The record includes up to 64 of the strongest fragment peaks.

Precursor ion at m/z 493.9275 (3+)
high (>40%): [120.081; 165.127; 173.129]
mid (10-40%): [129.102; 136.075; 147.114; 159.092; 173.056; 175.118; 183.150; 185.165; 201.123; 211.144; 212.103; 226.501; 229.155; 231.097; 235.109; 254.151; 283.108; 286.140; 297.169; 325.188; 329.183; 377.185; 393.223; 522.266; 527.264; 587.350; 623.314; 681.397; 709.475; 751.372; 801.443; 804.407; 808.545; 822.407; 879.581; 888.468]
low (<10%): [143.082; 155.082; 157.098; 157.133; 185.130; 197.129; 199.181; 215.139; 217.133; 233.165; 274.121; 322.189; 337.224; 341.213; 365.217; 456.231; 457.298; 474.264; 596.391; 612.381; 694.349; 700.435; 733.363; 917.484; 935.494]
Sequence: AAMASLIAGATEAFR
ID confidence: 0.99
Also possible: none found
Modified residues: none
Chemical formula: C64H106N18O20S
Calculated mass: 1478.7551 Da
Matched intensity: 30%
Bonds covered: 11 of 14
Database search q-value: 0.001
Observed mass: 1478.761 Da
Order not fixed by the main ion series: A4-L6
Fragment matches: 175.12 y1+ | 322.19 y2+ | 393.22 y3+ | 522.27 y4+ | 623.31 y5+ | 694.35 y6+ | 751.37 y7+ | 822.41 y8+ | 935.49 y9+ | 143.08 b2+ | 274.12 b3+ | 733.36 y7-H2O+ | 917.48 y9-H2O+ | 527.26 b6-H2O+ | 120.08 imm(F)

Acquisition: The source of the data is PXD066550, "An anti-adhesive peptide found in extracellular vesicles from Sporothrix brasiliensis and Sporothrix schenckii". The sample was taken from Sporothrix sp. EVs lyophilized, bead-lysed in 8 M urea, reduced (DTT), alkylated (iodoacetamide), trypsin-digested, stage-tip desalted; nanoLC C18 90-min gradient on Orbitrap Exploris 480, DDA with HCD. The sample was digested using trypsin. For these measurements the instrument was Orbitrap Exploris 480 and fragmentation was done by HCD.